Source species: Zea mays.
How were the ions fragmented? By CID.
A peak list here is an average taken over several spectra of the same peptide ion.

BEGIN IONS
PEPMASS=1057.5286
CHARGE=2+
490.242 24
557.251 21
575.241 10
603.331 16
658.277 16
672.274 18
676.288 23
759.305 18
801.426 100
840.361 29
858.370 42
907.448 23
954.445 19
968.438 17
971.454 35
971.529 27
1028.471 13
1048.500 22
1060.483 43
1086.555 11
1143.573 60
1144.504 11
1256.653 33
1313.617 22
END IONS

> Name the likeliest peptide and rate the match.
LQDEADSVLGDGLPTIEDVK
Confidence in the match: firm

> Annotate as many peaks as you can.
m/z 490.24: y4
m/z 557.25: b5
m/z 603.33: y5
m/z 672.27: b6
m/z 759.31: b7
m/z 801.43: y7
m/z 840.36: b8-H2O
m/z 858.37: b8
m/z 971.45: b9
m/z 971.53: y9
m/z 1028.47: b10
m/z 1048.50: prec-H2O^2
m/z 1086.56: y10
m/z 1143.57: y11
m/z 1256.65: y12
m/z 1313.62: b13

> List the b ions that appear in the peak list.
b5, b6, b7, b8, b9, b10 and b13.

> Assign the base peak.
m/z 801.426 corresponds to y7, i.e. the last 7 residues (PTIEDVK), charge 1+.